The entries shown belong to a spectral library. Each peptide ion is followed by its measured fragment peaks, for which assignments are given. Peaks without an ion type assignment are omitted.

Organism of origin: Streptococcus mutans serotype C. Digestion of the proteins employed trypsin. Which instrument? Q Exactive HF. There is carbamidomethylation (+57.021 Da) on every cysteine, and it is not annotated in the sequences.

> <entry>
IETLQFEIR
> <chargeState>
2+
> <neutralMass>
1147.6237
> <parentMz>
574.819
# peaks
{84.045, 12%} "E-H2O immonium" | {86.097, 100%} "L/I immonium" | {101.071, 6%} "Q immonium" | {102.055, 10%} "E immonium" | {120.081, 3%} "F immonium" | {158.092, 4%} "y1-NH3"
{175.119, 15%} "y1" | {213.087, 3%} "int. ET-H2O" | {215.139, 46%} "a2" | {225.124, 2%} "b2-H2O" | {231.098, 2%} "int. ET" | {242.150, 3%} "int. LQ"
{243.134, 31%} "b2" | {271.176, 2%} "y2-NH3" | {288.203, 20%} "y2" | {326.171, 12%} "b3-H2O" | {337.682, 2%} "y5-H2O²⁺" | {343.197, 3%} "int. TLQ"
{344.180, 9%} "b3" | {417.247, 6%} "y3" | {547.287, 2%} "y4-NH3" | {564.314, 23%} "y4" | {674.363, 6%} "y5-H2O" | {675.346, 9%} "y5-NH3"
{692.372, 33%} "y5" | {805.457, 19%} "y6" | {906.503, 63%} "y7" | {1017.533, 9%} "y8-H2O" | {1035.546, 18%} "y8"
ID confidence: high